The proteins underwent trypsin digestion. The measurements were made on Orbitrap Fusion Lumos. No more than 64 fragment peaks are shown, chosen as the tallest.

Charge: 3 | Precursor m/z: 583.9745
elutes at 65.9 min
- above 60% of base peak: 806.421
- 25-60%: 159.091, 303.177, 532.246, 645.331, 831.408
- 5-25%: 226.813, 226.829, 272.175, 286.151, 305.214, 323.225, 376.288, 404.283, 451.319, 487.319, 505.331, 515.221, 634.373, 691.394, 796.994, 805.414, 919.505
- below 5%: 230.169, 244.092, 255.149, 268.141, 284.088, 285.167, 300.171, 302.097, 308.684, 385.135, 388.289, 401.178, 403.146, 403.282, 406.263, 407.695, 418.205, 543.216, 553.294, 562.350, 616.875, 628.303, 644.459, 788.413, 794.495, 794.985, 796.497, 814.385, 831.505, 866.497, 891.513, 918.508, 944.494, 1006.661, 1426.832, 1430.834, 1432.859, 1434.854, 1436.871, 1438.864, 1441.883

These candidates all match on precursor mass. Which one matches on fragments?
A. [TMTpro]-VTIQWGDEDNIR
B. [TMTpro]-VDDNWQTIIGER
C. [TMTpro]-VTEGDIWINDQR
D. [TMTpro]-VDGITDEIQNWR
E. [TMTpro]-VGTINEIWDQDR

Pick C, [TMTpro]-VTEGDIWINDQR.

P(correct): 0.99
Fragment matches: 303.177 is y2, 418.205 is y3, 532.246 is y4, 645.331 is y5, 831.408 is y6, 944.494 is y7, 404.283 is b1, 505.331 is b2, 634.373 is b3, 691.394 is b4, 806.421 is b5, 919.505 is b6, 285.167 is y2-H2O, 286.151 is y2-NH3, 401.178 is y3-NH3, 515.221 is y4-NH3, 628.303 is y5-NH3, 814.385 is y6-NH3, 407.695 is y6-NH3++, 487.319 is b2-H2O, 788.413 is b5-H2O, 376.288 is a1, 891.513 is a6, 244.092 is internal DQ, 272.175 is internal IW-CO, 284.088 is internal EGD-H2O, 300.171 is internal IW, 302.097 is internal EGD, 403.146 is internal TEGD, 159.091 is imm. W, 305.214 is tag ion